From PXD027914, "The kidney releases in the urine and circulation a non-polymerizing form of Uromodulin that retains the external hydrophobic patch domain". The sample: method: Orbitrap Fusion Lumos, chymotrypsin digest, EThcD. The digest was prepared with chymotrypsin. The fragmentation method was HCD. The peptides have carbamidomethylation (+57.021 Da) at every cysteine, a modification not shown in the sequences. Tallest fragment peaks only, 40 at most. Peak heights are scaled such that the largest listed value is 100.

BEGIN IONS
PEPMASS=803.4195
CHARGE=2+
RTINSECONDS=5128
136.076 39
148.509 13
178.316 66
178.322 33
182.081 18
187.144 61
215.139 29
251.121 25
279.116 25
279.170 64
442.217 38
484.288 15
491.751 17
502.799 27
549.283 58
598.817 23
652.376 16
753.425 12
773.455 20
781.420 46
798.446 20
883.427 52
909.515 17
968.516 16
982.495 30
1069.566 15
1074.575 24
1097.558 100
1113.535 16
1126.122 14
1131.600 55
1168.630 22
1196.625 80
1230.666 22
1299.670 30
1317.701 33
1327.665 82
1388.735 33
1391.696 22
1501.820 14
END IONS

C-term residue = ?
Leucine or isoleucine (L/I).

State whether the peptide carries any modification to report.
No reportable modification.

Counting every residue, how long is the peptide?
Residue count: 14.

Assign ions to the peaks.
187.144 = a2; 215.139 = b2; 251.121 = MF-CO internal; 279.116 = MF internal; 279.170 = y2; 549.283 = b10^2; 598.817 = b11^2; 652.376 = b6; 753.425 = b7; 968.516 = b9; 1069.566 = a10; 1097.558 = b10; 1168.630 = a11; 1196.625 = b11; 1299.670 = a12; 1327.665 = b12; 1391.696 = y12

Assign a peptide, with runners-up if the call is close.
TLPRSPTSQEVMFL
Assignment confidence: 99%
Lower-ranked matches: none found
Probable co-eluting peptide: RVDLPAEKLASVSVSRTPDGSLL (3+), giving 484.288 = b4; 781.420 = b7; 909.515 = b8; 1131.600 = y11; 1230.666 = y12; 1317.701 = y13; 1388.735 = y14; 1501.820 = y15